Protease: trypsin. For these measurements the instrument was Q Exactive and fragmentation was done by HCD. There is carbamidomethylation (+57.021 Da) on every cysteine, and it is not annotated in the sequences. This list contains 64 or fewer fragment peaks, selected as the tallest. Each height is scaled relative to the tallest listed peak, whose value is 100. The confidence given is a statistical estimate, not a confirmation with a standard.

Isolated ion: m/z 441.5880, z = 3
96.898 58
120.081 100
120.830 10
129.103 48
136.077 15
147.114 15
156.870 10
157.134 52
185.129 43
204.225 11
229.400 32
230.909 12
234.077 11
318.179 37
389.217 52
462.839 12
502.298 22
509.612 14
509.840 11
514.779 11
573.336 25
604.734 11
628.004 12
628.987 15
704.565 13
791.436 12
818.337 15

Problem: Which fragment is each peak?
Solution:
147.114 y1
318.179 y3
389.217 y4
502.298 y5
573.336 y6
791.436 y8
185.129 b2
129.103 y1-H2O
157.134 a2
120.081 imm F
136.077 imm Y

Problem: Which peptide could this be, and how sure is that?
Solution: ALLAYAFALAGNK [confident]